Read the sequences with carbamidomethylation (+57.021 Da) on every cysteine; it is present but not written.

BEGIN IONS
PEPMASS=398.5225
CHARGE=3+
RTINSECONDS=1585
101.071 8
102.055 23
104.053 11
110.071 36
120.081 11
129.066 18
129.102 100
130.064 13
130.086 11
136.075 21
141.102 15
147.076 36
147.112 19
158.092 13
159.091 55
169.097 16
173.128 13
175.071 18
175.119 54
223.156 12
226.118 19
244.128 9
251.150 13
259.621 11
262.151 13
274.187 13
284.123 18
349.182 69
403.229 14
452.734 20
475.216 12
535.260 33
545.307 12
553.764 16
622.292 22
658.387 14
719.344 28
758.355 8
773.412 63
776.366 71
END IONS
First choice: SSDKGPSWSSR (almost certain, 99%)
Modifications: none; Calculated monoisotopic mass: 1192.5473 Da; Mass error: -1.3 ppm; Share of listed intensity explained: 50%; Measured neutral mass: 1192.546 Da
Ion assignments:
776.366,y7
349.182,y3
159.091,W immonium
175.119,y1
147.076,a2
535.260,y4
719.344,y6
622.292,y5
452.734,y8²⁺
175.071,b2
553.764,y10²⁺
262.151,y2
158.092,y1-NH3
475.216,b5
259.621,y4-NH3²⁺
244.128,DK internal
758.355,y7-H2O

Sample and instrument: Species listed for the study: Mus musculus and Rattus norvegicus. Enzymatic digestion was performed using trypsin.